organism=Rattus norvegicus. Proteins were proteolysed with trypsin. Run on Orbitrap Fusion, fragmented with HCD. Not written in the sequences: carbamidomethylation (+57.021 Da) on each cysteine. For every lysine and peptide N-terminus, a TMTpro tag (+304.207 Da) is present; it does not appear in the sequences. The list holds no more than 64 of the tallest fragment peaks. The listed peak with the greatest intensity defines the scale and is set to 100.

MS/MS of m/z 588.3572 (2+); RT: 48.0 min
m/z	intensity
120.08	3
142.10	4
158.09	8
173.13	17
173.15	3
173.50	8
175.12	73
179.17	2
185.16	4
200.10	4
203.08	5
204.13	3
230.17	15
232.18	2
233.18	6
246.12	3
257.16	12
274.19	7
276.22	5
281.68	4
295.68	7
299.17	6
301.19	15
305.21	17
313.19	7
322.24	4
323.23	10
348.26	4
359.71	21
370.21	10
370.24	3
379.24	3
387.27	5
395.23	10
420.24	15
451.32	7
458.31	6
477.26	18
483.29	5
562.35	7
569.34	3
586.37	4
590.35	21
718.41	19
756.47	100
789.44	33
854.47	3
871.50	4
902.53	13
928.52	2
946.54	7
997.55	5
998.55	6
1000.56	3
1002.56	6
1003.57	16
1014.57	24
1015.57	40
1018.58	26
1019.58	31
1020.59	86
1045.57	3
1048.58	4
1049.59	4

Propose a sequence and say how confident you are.
1. DGIQALVR: 0.99

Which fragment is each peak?
y7 756.47
y1 175.12
b5 789.44
b3 590.35
b4 718.41
b2 477.26
cleaved tag 305.21
b1 420.24
b6 902.53
y2-NH3 257.16
internal GIQA 370.21
y1-NH3 158.09
y2 274.19
a3 562.35
internal IQA 313.19
y4 458.31
internal GIQ 299.17
y3 387.27
internal QA 200.10
y5 586.37
y3-NH3 370.24
y5-NH3 569.34

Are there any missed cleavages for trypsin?
Zero missed sites.

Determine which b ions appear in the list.
b1, b2, b3, b4, b5 and b6.

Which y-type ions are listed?
y1, y2, y3, y4, y5 and y7.

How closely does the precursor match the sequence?
Referenced to the computed m/z of 588.3570, the error is +0.3 ppm.